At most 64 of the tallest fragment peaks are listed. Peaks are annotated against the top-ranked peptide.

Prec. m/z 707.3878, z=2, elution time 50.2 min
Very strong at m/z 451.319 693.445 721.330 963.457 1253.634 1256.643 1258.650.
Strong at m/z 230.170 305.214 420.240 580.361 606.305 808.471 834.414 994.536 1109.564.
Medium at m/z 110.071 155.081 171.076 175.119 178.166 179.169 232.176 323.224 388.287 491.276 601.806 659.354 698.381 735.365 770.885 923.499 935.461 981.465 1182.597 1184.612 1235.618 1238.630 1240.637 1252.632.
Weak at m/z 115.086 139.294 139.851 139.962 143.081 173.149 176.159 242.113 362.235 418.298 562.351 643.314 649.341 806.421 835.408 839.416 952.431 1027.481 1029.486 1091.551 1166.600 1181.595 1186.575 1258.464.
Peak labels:
| m/z | ion |
|---|---|
| 451.319 | y1 +K(tmtpro) |
| 580.361 | y2 +Q(deam) |
| 693.445 | y3 +L |
| 808.471 | y4 +D |
| 923.499 | y5 +D |
| 994.536 | y6 +A |
| 420.240 | b1 +(tmtpro)-D |
| 491.276 | b2 +A |
| 606.305 | b3 +D |
| 721.330 | b4 +D |
| 834.414 | b5 +L |
| 963.457 | b6 +Q(deam) |
| 562.351 | y2-H2O |
| 806.421 | a5 |
| 935.461 | a6 |
| 698.381 | p-H2O(2+) |
| 305.214 | cleaved tag |
Rank 1: (tmtpro)-DADDLQ(deam)K(tmtpro) 99%
PTMs: a TMTpro tag on the N-terminus, deamidation on Q6 and a TMTpro tag on K7
Chemical formula: C48[13C]14H102N10[15N]4O22
Intensity explained: 48%
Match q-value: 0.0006
Protein: Apolipoprotein E (APOE, P02649)
Residues: 169-175
Neutral mass: 1412.761 Da

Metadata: The sample was taken from Homo sapiens. Digestion of the proteins employed trypsin. Spectra were acquired by HCD fragmentation; the instrument was Orbitrap Exploris 480.